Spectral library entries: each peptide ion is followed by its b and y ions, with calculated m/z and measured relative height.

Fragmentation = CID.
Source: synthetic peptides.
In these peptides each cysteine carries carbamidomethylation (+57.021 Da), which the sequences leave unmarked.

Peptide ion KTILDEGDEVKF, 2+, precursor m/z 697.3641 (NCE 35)
1100.547/1.00 <b10>
1001.479/0.36 <b9>
571.345/0.23 <b5>
1265.626/0.21 <y11>
823.383/0.20 <y7>
872.436/0.19 <b8>
614.825/0.16 <b11^2>
938.410/0.15 <y8>
1051.494/0.15 <y9>
393.250/0.13 <y3>
294.181/0.12 <y2>
1164.578/0.11 <y10>
522.292/0.08 <y4>
456.318/0.05 <b4>
1228.642/0.03 <b11>
343.234/0.03 <b3>
412.195/0.02 <y7^2>
637.319/0.02 <y5>
550.777/0.02 <b10^2>
230.150/0.01 <b2>
757.409/0.01 <b7>
501.243/0.01 <b9^2>
700.388/0.01 <b6>
633.317/0.01 <y11^2>
526.251/0.01 <y9^2>
436.722/0.01 <b8^2>

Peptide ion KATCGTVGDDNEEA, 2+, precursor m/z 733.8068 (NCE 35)
689.283/1.00 <b13^2>
718.355/0.26 <b7>
1248.516/0.22 <b12>
624.762/0.14 <b12^2>
749.258/0.12 <y7>
619.287/0.09 <b6>
890.404/0.07 <b9>
848.327/0.07 <y8>
692.237/0.05 <y6>
775.377/0.04 <b8>
1005.431/0.04 <b10>
1006.396/0.03 <y10>
560.240/0.03 <b11^2>
461.218/0.03 <b4>
1119.474/0.03 <b11>
301.187/0.03 <b3>
462.183/0.02 <y4>
949.375/0.02 <y9>
1166.427/0.01 <y11>
1267.474/0.01 <y12>
577.210/0.01 <y5>
219.098/0.01 <y2>

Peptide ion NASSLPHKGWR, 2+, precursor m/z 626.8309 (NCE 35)
780.426/1.00 <y6>
534.291/0.34 <y9^2>
418.220/0.16 <y3>
418.225/0.16 <b8^2>
980.542/0.12 <y8>
893.510/0.09 <y7>
546.315/0.09 <y4>
835.442/0.09 <b8>
1067.574/0.09 <y9>
390.717/0.08 <y6^2>
342.190/0.08 <y5^2>
569.809/0.07 <y10^2>
683.374/0.04 <y5>
473.235/0.04 <b5>
570.288/0.04 <b6>
490.775/0.04 <y8^2>
186.087/0.04 <b2>
1078.543/0.03 <b10>
707.347/0.03 <b7>
361.198/0.02 <y2>
447.259/0.02 <y7^2>
273.119/0.02 <b3>
360.151/0.02 <b4>
892.464/0.01 <b9>
1138.612/0.01 <y10>
175.119/0.01 <y1>
354.177/0.01 <b7^2>

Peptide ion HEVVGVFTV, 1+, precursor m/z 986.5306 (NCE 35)
621.336/1.00 <b6>
621.361/1.00 <y6>
768.404/0.95 <b7>
869.452/0.66 <b8>
522.267/0.25 <b5>
522.292/0.25 <y5>
465.246/0.20 <b4>
465.271/0.20 <y4>
366.177/0.11 <b3>
366.202/0.11 <y3>
720.429/0.10 <y7>
849.472/0.02 <y8>

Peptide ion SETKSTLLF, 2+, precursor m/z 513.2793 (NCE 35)
860.472/1.00 <b8>
809.477/0.39 <y7>
747.388/0.38 <b7>
166.086/0.34 <y1>
430.740/0.25 <b8^2>
279.170/0.20 <y2>
217.082/0.16 <b2>
708.429/0.05 <y6>
446.225/0.05 <b4>
634.304/0.03 <b6>
318.130/0.03 <b3>
392.254/0.02 <y3>
580.334/0.02 <y5>
374.198/0.02 <b7^2>
533.257/0.01 <b5>
493.302/0.01 <y4>
469.763/0.01 <y8^2>
405.242/0.01 <y7^2>
317.656/0.01 <b6^2>
267.132/0.01 <b5^2>
938.519/0.01 <y8>

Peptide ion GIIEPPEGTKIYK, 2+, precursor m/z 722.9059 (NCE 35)
1032.572/1.00 <y9>
516.790/0.57 <y9^2>
637.853/0.14 <y11^2>
935.520/0.10 <y8>
1161.615/0.09 <y10>
413.239/0.08 <b4>
284.197/0.07 <b3>
694.395/0.06 <y12^2>
1298.699/0.05 <b12>
1135.636/0.04 <b11>
581.311/0.04 <y10^2>
310.176/0.04 <y2>
709.424/0.03 <y6>
1274.699/0.03 <y11>
468.263/0.03 <y8^2>
736.388/0.02 <b7>
607.345/0.01 <b6>
551.355/0.01 <y4>
423.260/0.01 <y3>
1022.552/0.01 <b10>
510.292/0.01 <b5>
568.322/0.01 <b11^2>
652.403/0.01 <y5>
649.853/0.01 <b12^2>
838.467/0.01 <y7>
894.457/0.01 <b9>
793.409/0.01 <b8>
355.216/0.01 <y6^2>
419.737/0.01 <y7^2>

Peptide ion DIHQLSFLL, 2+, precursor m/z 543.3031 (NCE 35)
477.756/1.00 <b8^2>
954.504/0.28 <b8>
841.420/0.27 <b7>
245.186/0.22 <y2>
607.320/0.15 <b5>
694.352/0.12 <b6>
479.286/0.10 <y4>
392.254/0.09 <y3>
421.214/0.08 <b7^2>
857.488/0.05 <y7>
485.790/0.02 <y8^2>
494.236/0.02 <b4>
366.177/0.02 <b3>
720.429/0.01 <y6>
229.118/0.01 <b2>
429.248/0.01 <y7^2>
592.370/0.01 <y5>
304.164/0.01 <b5^2>

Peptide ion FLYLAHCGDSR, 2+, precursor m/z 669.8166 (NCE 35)
1077.482/1.00 <b9>
1078.474/0.96 <y9>
262.151/0.94 <y2>
731.289/0.76 <y6>
539.245/0.68 <b9^2>
539.740/0.68 <y9^2>
802.326/0.63 <y7>
594.230/0.38 <y5>
377.178/0.28 <y3>
915.410/0.28 <y8>
424.223/0.24 <b3>
745.403/0.21 <b6>
608.344/0.17 <b5>
261.160/0.14 <b2>
596.282/0.13 <y10^2>
458.209/0.12 <y8^2>
434.199/0.11 <y4>
366.148/0.11 <y6^2>
537.307/0.08 <b4>
905.434/0.08 <b7>
401.667/0.07 <y7^2>
1164.514/0.07 <b10>
453.221/0.06 <b7^2>
373.205/0.01 <b6^2>
1191.557/0.01 <y10>
962.455/0.01 <b8>

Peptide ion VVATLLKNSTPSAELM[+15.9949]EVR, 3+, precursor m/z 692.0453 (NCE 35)
524.261/1.00 <y9^2>
1027.615/0.41 <b10>
1047.514/0.29 <y9>
950.461/0.22 <y8>
950.508/0.22 <b18^2>
938.496/0.21 <y17^2>
792.392/0.12 <y6>
706.393/0.11 <b14^2>
663.349/0.11 <y5>
574.784/0.10 <y10^2>
795.911/0.10 <y14^2>
550.265/0.09 <y4>
514.311/0.08 <b10^2>
926.567/0.07 <b9>
739.369/0.07 <y13^2>
762.935/0.07 <b15^2>
597.397/0.07 <b6>
863.429/0.06 <y7>
675.322/0.06 <y12^2>
606.353/0.05 <b12^2>
902.977/0.04 <y16^2>
641.872/0.04 <b13^2>
900.974/0.04 <b17^2>
836.453/0.03 <b16^2>
403.230/0.03 <y3>
852.453/0.03 <y15^2>
562.837/0.03 <b11^2>
839.535/0.02 <b8>
484.313/0.02 <b5>
274.187/0.02 <y2>
988.030/0.02 <y18^2>
270.181/0.02 <b3>
332.178/0.02 <y5^2>
432.218/0.01 <y7^2>
396.700/0.01 <y6^2>
618.300/0.01 <y11^2>
371.229/0.01 <b4>
725.492/0.01 <b7>
199.144/0.01 <b2>
420.271/0.01 <b8^2>
363.250/0.01 <b7^2>
1148.562/0.01 <y10>
1211.699/0.01 <b12>
1411.779/0.01 <b14>
1282.737/0.01 <b13>
1235.594/0.01 <y11>
1124.667/0.01 <b11>
202.119/0.01 <y3^2>
1524.863/0.01 <b15>

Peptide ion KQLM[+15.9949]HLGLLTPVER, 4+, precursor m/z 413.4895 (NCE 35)
576.334/1.00 <b10^2>
250.645/0.92 <y4^2>
500.283/0.50 <y4>
525.810/0.50 <b9^2>
384.558/0.49 <b10^3>
567.835/0.23 <y10^2>
304.162/0.11 <y2>
469.268/0.06 <b8^2>
449.932/0.04 <b12^3>
301.169/0.03 <y5^2>
370.245/0.03 <b3>
378.893/0.03 <y10^3>
175.119/0.02 <y1>
327.673/0.02 <b5^2>
129.084/0.01 <b2^2>
357.711/0.01 <y6^2>
350.876/0.01 <b9^3>
499.306/0.01 <y9^2>
601.330/0.01 <y5>
517.280/0.01 <b4>
492.946/0.01 <b13^3>
465.599/0.01 <y12^3>
654.339/0.01 <b5>
259.144/0.01 <b4^2>
416.909/0.01 <b11^3>
256.479/0.01 <b6^3>
624.860/0.01 <b11^2>
257.161/0.01 <b2>
275.486/0.01 <b7^3>
674.394/0.01 <b12^2>
202.119/0.01 <y3^2>
641.353/0.01 <y11^2>
152.584/0.01 <y2^2>
937.529/0.01 <b8>
714.414/0.01 <y6>
767.423/0.01 <b6>
1050.613/0.01 <b9>
827.499/0.01 <y7>
414.253/0.01 <y7^2>